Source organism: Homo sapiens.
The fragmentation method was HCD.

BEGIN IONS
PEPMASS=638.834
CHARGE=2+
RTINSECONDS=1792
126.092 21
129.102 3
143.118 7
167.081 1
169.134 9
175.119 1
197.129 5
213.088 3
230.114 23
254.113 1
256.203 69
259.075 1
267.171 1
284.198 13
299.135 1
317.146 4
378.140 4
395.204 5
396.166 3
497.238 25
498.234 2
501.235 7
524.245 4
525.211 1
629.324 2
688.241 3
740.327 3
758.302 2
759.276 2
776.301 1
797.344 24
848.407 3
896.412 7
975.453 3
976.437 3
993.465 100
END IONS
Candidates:
  [+42.0106]-KIPVGSEEGYR | confident
PTMs: acetylation on the N-terminus
Molecular formula: C56H89N15O19
Share of listed intensity explained: 76%
Bond coverage: 7 of 10
Source protein: Cobalamin binding intrinsic factor (CBLIF, P27352)
Organism: Homo sapiens
Neutral mass: 1275.653 Da
Stretches of unproven order: K1-I2, S6-E7, G9-Y10
Matched peaks: 143.118 = a(1); 169.134 = int. PV-CO; 175.119 = y(1); 197.129 = int. PV; 256.203 = a(2); 267.171 = b(2)-NH3; 284.198 = b(2); 395.204 = y(3); 497.238 = y(9)²⁺; 524.245 = y(4); 740.327 = y(6); 797.344 = y(7); 896.412 = y(8); 975.453 = y(9)-H2O; 976.437 = y(9)-NH3; 993.465 = y(9)